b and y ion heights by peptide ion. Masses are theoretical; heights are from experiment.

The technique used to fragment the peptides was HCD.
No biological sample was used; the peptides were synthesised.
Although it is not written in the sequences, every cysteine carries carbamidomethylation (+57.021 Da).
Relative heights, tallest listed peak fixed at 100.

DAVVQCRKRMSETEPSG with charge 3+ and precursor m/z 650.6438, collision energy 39
163.071 20 y2
187.071 82 b2
260.124 100 y3
286.140 48 b3
385.208 5 b4
513.267 3 b5
557.301 5 b9++
639.317 6 y11++
666.337 5 b11++
730.858 23 b12++
781.382 17 b13++
783.362 4 y13++
829.398 6 b7
832.896 27 y14++
845.904 72 b14++

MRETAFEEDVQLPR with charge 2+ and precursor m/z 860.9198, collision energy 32
175.119 13 y1
272.172 36 y2
288.149 14 b2
385.256 10 y3
417.191 8 b3
513.314 8 y4
518.239 5 b4
555.232 15 b9++
589.276 5 b5
612.383 100 y5
727.410 16 y6
736.345 7 b6
795.400 2 y13++
856.452 22 y7
865.387 15 b7
985.495 16 y8
994.430 7 b8
1109.457 83 b9
1132.563 19 y9
1203.600 13 y10
1208.525 9 b10
1304.648 12 y11
1336.584 16 b11
1433.691 15 y12
1449.668 11 b12

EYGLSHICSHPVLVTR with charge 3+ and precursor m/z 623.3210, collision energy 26
175.119 3 y1
293.113 8 b2
342.724 62 y6++
350.135 16 b3
375.235 3 y3
411.253 3 y7++
454.769 3 y8++
488.319 20 y4
534.785 15 y9++
587.388 12 y5
591.327 32 y10++
592.761 16 b10++
659.856 44 y11++
684.440 84 y6
690.822 3 b12++
703.372 88 y12++
747.364 8 b13++
759.914 13 y13++
788.425 100 y14++
800.394 3 b7
821.499 22 y7
869.956 7 y15++
908.531 7 y8
1047.456 3 b9
1068.562 10 y9
1184.515 8 b10

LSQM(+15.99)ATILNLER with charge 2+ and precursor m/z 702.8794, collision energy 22
175.119 17 y1
201.123 6 b2
304.162 22 y2
329.182 14 b3
417.246 20 y3
476.217 32 b4
531.289 56 y4
538.792 4 y9++
547.254 28 b5
602.821 100 y10++
644.373 95 y5
646.337 42 y11++
648.302 18 b6
757.457 46 y6
761.386 23 b7
858.504 67 y7
874.470 15 b8
929.541 52 y8
988.513 5 b9
1076.577 36 y9
1101.597 6 b10
1204.635 3 y10
1230.640 4 b11
1291.667 2 y11

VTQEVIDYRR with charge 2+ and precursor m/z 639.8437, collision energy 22
175.119 23 y1
201.123 6 b2
329.182 3 b3
411.235 11 y6++
458.225 16 b4
494.283 100 y3
539.786 16 y8++
557.293 29 b5
590.309 13 y9++
670.377 11 b6
722.394 7 y5
785.404 38 b7
821.463 7 y6
1104.568 14 b9

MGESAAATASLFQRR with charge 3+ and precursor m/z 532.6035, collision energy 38
175.119 45 y1
189.069 26 b2
318.112 8 b3
403.735 4 y6++
439.254 4 y7++
489.778 14 y8++
525.296 27 y9++
560.815 43 y10++
596.333 31 y11++
606.347 2 y4
639.849 65 y12++
704.371 23 y13++
732.881 100 y14++
806.463 4 y6
877.500 3 y7
978.548 6 y8
1049.585 4 y9

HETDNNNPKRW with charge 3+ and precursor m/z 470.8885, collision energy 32
205.097 2 y1
267.109 44 b2
293.677 26 y4++
350.698 3 y5++
356.138 2 b6++
361.198 21 y2
368.156 8 b3
407.720 2 y6++
464.741 8 y7++
483.183 27 b4
489.293 15 y3
522.255 4 y8++
572.778 16 y9++
586.346 100 y4
597.226 35 b5
637.300 13 y10++
700.389 14 y5
711.269 19 b6
814.432 5 y6
825.312 4 b7
928.475 4 y7
1043.502 3 y8

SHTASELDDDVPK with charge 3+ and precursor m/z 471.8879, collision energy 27
147.113 7 y1
225.098 16 b2
242.611 1 b5++
244.166 80 y2
287.148 1 y5++
307.132 3 b6++
326.146 9 b3
343.234 11 y3
344.661 3 y6++
363.674 2 b7++
397.183 15 b4
401.203 9 y7++
421.188 1 b8++
458.261 15 y4
484.215 17 b5
536.215 1 b10++
573.288 33 y5
613.258 75 b6
688.315 100 y6
726.342 8 b7
801.399 19 y7
841.369 2 b8
930.441 1 y8
956.396 1 b9
1071.422 5 b10
1170.491 1 b11

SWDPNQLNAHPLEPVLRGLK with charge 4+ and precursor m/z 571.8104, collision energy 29
147.113 12 y1
274.119 61 b2
389.146 28 b3
391.766 14 y7++
519.647 2 y14+++
561.356 38 y10++
586.404 3 y5
600.348 6 y16+++
629.885 5 y11++
632.699 100 y17+++
671.041 41 y18+++
722.425 30 y13++
778.967 31 y14++
782.525 26 y7
842.996 17 y15++
900.018 21 y16++
911.567 8 y8
948.544 3 y17++
1024.651 3 y9
1121.704 15 y10

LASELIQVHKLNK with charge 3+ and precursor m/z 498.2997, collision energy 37
131.081 9 y2++
147.113 36 y1
185.128 98 b2
261.156 54 y2
272.160 11 b3
320.200 2 y5++
369.735 2 y6++
374.240 49 y3
401.203 38 b4
433.764 14 y7++
490.306 37 y8++
496.282 9 b9++
502.335 67 y4
514.287 6 b5
546.848 30 y9++
611.369 10 y10++
639.394 100 y5
654.885 29 y11++
690.404 22 y12++
738.462 76 y6
866.521 83 y7
979.605 60 y8
1092.689 19 y9
1119.652 3 b10

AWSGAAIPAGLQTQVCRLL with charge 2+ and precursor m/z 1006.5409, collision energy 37
258.124 6 b2
345.156 1 b3
402.177 2 b4
473.214 5 b5
544.251 13 b6
561.318 4 y4
657.336 2 b7
660.386 1 y5
678.377 2 y12++
889.492 4 y7
1017.551 4 y8
1130.635 2 y9
1187.656 5 y10
1258.694 4 y11
1355.746 100 y12
1468.830 6 y13
1539.868 2 y14